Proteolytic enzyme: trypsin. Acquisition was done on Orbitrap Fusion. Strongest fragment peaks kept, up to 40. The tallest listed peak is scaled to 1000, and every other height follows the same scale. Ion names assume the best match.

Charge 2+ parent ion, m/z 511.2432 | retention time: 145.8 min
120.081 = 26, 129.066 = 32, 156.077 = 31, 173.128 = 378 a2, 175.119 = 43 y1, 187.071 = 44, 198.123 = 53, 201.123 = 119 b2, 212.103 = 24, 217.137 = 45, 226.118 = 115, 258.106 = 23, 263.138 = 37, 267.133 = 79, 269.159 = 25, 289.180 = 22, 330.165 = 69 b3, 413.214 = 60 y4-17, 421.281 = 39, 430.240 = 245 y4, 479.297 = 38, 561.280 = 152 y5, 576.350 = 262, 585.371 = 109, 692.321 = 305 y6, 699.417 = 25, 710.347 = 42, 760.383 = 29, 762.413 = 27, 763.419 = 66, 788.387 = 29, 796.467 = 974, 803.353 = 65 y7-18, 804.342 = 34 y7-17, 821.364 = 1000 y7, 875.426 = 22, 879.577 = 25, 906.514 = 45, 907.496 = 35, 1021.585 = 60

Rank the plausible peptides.
TVEMMPSAR - 99%

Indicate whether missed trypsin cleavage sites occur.
No, none.

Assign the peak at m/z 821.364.
m/z 821.364 is assigned as y7, that is, the last 7 residues (EMMPSAR), charge 1+.

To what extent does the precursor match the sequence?
The mass error is -1.4 ppm, as the calculated m/z is 511.2439.

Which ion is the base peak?
m/z 821.364 represents y7, namely the last 7 residues (EMMPSAR), charge 1+.